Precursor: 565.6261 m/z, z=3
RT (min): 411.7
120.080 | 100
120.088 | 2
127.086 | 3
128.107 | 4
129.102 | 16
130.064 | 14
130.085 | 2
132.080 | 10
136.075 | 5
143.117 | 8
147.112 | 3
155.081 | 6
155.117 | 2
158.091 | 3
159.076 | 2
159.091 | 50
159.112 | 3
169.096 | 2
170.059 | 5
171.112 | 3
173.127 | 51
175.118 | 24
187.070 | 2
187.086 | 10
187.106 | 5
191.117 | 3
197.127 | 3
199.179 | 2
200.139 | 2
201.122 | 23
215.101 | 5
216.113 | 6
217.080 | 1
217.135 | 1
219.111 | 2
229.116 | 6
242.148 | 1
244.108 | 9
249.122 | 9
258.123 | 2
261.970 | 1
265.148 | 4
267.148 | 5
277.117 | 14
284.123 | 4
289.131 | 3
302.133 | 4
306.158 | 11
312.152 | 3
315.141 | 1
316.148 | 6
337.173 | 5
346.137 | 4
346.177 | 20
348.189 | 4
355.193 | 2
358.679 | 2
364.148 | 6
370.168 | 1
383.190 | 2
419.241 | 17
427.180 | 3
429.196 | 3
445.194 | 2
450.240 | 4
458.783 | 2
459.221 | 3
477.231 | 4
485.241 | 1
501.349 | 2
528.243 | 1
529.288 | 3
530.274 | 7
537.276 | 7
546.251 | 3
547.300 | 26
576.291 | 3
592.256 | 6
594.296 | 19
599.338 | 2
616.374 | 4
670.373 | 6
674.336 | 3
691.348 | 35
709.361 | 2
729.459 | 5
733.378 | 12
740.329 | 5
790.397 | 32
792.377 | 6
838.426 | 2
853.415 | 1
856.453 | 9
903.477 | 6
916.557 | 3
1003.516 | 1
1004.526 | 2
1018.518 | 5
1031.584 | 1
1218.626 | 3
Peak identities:
175.12: y_1
306.16: y_2
419.24: y_3
547.30: y_4
733.38: y_5
790.40: y_6
903.48: y_7
1018.52: y_8
1218.63: y_10
674.34: y_11 2+
201.12: b_2
348.19: b_3
477.23: b_4
792.38: b_7
158.09: y_1-NH3
289.13: y_2-NH3
529.29: y_4-H2O
530.27: y_4-NH3
358.68: y_5-NH3 2+
459.22: b_4-H2O
546.25: b_5-H2O
173.13: a_2
143.12: int(IG-CO)
171.11: int(IG)
216.11: int(GW-CO)
217.08: int(ES)
229.12: int(LD)
242.15: int(QL)
244.11: int(GW)
249.12: int(FE-CO)
277.12: int(FE)
315.14: int(WQ)
316.15: int(SLD)
346.14: int(FES-H2O)
364.15: int(FES)
445.19: int(ESLD)
120.08: imm F
159.09: imm W
Best candidate: TVFESLDIGWQLMR
Conf.: confident
Also possible: n/a
PTMs: none
Calculated mass: 1693.8498 Da
Backbone bonds with an ion: 11 of 13
Measured neutral mass: 1693.856 Da
Order taken from the database: T1-V2, S5-L6

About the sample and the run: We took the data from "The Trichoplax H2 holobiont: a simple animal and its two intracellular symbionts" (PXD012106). In terms of species, the sample is from Trichoplax sp. H2. Experimental condition: material: whole animals. The protease here was trypsin. Note that the data were acquired on Q Exactive with HCD fragmentation.